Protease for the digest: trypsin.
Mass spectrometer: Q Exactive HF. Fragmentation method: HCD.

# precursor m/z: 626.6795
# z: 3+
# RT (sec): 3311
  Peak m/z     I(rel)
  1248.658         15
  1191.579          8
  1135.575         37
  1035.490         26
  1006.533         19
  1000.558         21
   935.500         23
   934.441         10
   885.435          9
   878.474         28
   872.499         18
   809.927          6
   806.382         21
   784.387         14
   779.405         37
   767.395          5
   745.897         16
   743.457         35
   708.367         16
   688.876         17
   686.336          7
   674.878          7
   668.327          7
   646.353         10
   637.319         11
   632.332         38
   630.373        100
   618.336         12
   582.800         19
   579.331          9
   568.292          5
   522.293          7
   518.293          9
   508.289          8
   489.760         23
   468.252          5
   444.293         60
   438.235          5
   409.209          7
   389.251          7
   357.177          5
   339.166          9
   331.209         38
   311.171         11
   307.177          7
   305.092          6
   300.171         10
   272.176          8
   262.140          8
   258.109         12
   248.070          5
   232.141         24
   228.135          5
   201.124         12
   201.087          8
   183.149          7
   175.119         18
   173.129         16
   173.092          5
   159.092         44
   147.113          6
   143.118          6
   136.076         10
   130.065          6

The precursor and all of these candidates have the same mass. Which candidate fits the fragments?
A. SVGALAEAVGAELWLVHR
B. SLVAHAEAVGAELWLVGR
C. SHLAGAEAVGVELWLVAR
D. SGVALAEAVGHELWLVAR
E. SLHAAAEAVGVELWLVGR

The answer is B.

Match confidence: 99%
Peak assignments: y5 630.373; y4 444.293; imm W 159.092; y3 331.209; b12 1135.575; b8 779.405; y6 743.457; b9 878.474; y2 232.141; b10 935.500; y9 1000.558; b11 1006.533; y7 872.499; y1 175.119; y14-NH3^2 745.897; b7 708.367; a2 173.129; b13 1248.658; b2 201.124; internal GAE 258.109; internal LW 300.171; b6 579.331; internal LW-CO 272.176; internal AE 201.087; b5 508.289; y5-NH3^2 307.177; internal AE-CO 173.092; b10^2 468.252; internal AVG 228.135; internal EAVG 357.177; b12^2 568.292
Probable second peptide in the scan: IDRPGARPDWVINQTFDLFDK, charge 4, m/z 626.57; its peaks: y1 147.113; y2 262.140; y3 409.209; y4 522.293; y5 637.319; y6 784.387; y7 885.435